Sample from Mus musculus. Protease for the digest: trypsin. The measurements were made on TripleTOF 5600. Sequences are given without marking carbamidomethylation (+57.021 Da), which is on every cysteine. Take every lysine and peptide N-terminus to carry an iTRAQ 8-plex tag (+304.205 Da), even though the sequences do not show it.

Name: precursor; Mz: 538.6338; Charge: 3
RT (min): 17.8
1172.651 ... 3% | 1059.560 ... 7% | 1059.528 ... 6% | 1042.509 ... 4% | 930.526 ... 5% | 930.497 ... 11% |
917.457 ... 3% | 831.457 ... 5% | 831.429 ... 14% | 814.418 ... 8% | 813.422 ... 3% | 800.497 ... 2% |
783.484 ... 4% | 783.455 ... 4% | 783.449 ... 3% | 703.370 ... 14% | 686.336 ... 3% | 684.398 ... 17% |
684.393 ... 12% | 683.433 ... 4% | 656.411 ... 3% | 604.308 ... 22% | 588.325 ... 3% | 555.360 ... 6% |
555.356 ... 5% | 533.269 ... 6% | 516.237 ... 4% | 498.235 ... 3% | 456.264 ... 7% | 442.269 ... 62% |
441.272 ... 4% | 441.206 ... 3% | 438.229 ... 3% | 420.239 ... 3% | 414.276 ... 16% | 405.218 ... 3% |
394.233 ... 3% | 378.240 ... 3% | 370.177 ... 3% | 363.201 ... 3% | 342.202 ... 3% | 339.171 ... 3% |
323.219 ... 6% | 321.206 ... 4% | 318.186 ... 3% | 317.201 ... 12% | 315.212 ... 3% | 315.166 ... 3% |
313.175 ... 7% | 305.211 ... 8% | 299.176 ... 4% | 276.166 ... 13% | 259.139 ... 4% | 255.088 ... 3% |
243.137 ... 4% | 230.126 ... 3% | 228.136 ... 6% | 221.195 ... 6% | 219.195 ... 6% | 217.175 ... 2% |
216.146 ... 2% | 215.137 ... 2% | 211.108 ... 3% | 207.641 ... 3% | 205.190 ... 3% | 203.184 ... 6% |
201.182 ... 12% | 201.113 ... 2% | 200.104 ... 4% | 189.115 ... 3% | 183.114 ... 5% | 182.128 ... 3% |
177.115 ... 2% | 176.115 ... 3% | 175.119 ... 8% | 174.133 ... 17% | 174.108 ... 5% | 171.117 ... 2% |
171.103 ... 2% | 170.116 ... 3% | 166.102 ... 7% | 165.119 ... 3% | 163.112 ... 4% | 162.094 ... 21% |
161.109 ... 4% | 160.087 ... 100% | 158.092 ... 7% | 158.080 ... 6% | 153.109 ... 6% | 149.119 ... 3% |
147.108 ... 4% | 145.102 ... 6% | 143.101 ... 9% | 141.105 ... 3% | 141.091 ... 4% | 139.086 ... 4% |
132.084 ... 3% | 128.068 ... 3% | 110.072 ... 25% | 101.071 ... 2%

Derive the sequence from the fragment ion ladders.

Precursor at m/z 538.6338 and 3+, hence neutral mass 1612.880 Da.

y ladder, read from the C-terminal end, beginning with water plus a proton (19.018):
y1 175.119: +156.101 = R
y2 276.166: +101.047 = T
y4 533.269: +257.103 = a gap (could be A + W, or C(+57.02) + P, or E + Q, in either order)
y5 604.308: +71.039 = A
y6 703.370: +99.062 = V
y7 831.429: +128.059 = Q
y8 930.497: +99.068 = V
y9 1059.528: +129.031 = E
Step from the last y ion to MH+: 554.36 = a gap (could be H + L/I, after taking off the terminal +304.21, in either order)

Reading the b ions from the N-terminus, with a proton (1.007) as the start:
b1 442.269: +441.262 = H with the terminal +304.21
b2 555.356: +113.087 = L/I
b3 684.398: +129.042 = E
b4 783.455: +99.057 = V

These singly charged ions give only part of the sequence: HLEVQVA[257.103]TR. L stands for leucine or isoleucine, which have the same mass.

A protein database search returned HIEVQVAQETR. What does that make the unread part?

257.103 = QE (calculated 257.101)
Whole peptide: calculated 1612.884 Da, measured 1612.880.

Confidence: 99%
Annotation: {"442.269": "b1", "110.072": "imm. H", "604.308": "y5", "684.398": "b3", "414.276": "a1", "831.429": "y7", "703.370": "y6", "276.166": "y2", "930.497": "y8", "814.418": "y7-NH3", "175.119": "y1", "305.211": "whole tag", "456.264": "b5(2+)", "158.092": "y1-NH3", "1059.528": "y9", "533.269": "y4", "555.356": "b2", "1042.509": "y9-NH3", "783.455": "b4", "259.139": "y2-NH3", "516.237": "y4-NH3", "813.422": "y7-H2O", "686.336": "y6-NH3", "656.411": "a3", "342.202": "IEV internal", "101.071": "imm. Q"}